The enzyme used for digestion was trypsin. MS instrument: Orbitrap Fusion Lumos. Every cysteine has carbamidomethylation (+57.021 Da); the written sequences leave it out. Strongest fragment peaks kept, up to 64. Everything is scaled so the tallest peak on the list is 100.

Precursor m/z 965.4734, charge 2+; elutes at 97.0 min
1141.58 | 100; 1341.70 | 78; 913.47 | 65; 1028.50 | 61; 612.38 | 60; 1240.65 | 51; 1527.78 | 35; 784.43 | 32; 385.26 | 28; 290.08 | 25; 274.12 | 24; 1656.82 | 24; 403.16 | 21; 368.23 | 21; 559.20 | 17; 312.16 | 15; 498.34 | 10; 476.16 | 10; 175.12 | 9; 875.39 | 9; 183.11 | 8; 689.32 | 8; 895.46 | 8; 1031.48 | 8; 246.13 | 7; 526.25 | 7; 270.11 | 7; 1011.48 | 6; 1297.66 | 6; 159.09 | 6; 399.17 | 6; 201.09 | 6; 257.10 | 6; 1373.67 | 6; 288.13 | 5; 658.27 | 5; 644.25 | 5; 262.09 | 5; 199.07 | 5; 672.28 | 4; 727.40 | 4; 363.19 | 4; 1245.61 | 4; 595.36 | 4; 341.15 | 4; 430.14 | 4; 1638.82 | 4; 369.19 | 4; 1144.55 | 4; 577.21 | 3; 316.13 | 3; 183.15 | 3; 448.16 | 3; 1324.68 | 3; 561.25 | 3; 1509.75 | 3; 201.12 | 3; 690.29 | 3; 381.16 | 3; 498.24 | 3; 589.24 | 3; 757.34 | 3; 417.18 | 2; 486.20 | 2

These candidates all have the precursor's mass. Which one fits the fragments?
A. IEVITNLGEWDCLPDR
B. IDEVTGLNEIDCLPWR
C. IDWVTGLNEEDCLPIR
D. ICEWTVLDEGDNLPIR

Answer: D
Matched b and y ions per candidate: 1 for A, 1 for B, 5 for C and 17 for D.

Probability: 0.99
Peak labels:
* 1141.58 = y10
* 1341.70 = y12
* 913.47 = y8
* 1028.50 = y9
* 612.38 = y5
* 1240.65 = y11
* 1527.78 = y13
* 784.43 = y7
* 385.26 = y3
* 290.08 = int CE
* 274.12 = b2
* 1656.82 = y14
* 403.16 = b3
* 368.23 = y3-NH3
* 498.34 = y4
* 476.16 = int CEW
* 175.12 = y1
* 183.11 = int TV-H2O
* 895.46 = y8-H2O
* 246.13 = a2
* 1011.48 = y9-NH3
* 159.09 = Imm-W
* 399.17 = int EWT-H2O
* 262.09 = int CE-CO
* 672.28 = b5-H2O
* 727.40 = y6
* 595.36 = y5-NH3
* 1638.82 = y14-H2O
* 577.21 = int CEWT
* 316.13 = int EW
* 1324.68 = y12-NH3
* 561.25 = a4
* 201.12 = int TV
* 690.29 = b5
* 589.24 = b4
* 417.18 = int EWT
Likely co-fragmented peptide: AESAAEGATLGVWYYTDK [z=2] - b2 201.09, y3 363.19, y4 526.25, y5 689.32, y6 875.39, y8 1031.48, y10 1245.61, y12 1373.67